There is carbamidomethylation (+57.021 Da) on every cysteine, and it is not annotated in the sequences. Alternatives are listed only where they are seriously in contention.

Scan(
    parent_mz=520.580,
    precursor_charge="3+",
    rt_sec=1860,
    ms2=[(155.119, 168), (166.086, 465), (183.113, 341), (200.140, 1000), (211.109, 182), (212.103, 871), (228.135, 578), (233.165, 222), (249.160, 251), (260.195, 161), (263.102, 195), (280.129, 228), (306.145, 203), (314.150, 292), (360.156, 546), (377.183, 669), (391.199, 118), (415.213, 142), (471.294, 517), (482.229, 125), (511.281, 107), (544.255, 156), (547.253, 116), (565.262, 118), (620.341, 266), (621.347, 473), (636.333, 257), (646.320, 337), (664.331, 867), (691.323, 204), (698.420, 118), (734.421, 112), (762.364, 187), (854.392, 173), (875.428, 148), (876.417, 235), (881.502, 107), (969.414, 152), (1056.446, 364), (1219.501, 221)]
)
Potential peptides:
- INIYSDYFEHMK (confidence 0.99)
Molecular formula: C72H102N16O21S; Backbone bonds with an ion: 8 of 11; Observed mass: 1558.718 Da; Order not fixed by the main ion series: I1-N2, H10-K12
Matched peaks: 200.140 a2; 228.135 b2; 1056.446 y8; 1219.501 y9; 691.323 y5; 211.109 b2-NH3; 854.392 y6; 544.255 y4; 969.414 y7; 415.213 y3; 391.199 NIY internal
Probably mixed in: KSDFSVPNF (2+, m/z 520.76): 166.086 y1; 280.129 y2; 377.183 y3; 565.262 b5; 664.331 b6; 875.428 b8

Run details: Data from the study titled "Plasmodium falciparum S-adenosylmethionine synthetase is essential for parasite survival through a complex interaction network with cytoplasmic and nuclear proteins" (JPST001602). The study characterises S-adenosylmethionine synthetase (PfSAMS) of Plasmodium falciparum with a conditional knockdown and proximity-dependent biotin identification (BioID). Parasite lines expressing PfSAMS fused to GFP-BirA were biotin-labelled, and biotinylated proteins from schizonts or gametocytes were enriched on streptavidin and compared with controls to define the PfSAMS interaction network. Sample conditions: organism: Plasmodium falciparum; strain: NF54; extract: streptavidin pull-down of biotinylated proteins; method: nanoLC-MS/MS Orbitrap Exploris 480 DDA positive mode. The protease here was trypsin. Peptides were fragmented with HCD.